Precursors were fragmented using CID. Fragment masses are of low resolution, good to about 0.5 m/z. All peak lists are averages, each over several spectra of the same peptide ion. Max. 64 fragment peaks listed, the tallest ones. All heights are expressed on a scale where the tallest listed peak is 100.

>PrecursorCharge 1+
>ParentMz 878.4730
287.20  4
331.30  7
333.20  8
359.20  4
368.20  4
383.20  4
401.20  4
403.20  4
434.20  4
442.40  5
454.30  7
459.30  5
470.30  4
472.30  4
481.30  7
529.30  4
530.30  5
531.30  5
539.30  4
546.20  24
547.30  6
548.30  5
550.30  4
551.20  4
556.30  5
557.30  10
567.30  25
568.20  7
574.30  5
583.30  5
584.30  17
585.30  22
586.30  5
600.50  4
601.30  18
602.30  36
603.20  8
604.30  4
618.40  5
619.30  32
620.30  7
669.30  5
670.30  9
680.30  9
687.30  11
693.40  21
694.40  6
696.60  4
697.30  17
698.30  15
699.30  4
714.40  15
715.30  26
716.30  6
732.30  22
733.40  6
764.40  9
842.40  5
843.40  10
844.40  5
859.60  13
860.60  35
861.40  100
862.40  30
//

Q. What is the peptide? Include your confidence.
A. NAFSQALK 99%

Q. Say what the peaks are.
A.
| m/z | ion |
|---|---|
| 693.40 | y6 |
| 764.40 | y7 |
| 619.30 | b6 |
| 732.30 | b7 |
| 601.30 | b6-H2O |
| 602.30 | b6-NH3 |
| 714.40 | b7-H2O |
| 860.60 | parent-H2O |
| 861.40 | parent-NH3 |
| 603.20 | b6-NH3 M+1 |
| 620.30 | b6 M+1 |
| 694.40 | y6 M+1 |
| 733.40 | b7 M+1 |

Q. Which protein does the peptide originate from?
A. D-tagatose-1,6-bisphosphate aldolase subunit GatY (gatY, P0C8J6), residues 237 to 244.

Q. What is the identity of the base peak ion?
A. What appears at m/z 861.40 is parent-NH3, namely the whole peptide after loss of ammonia.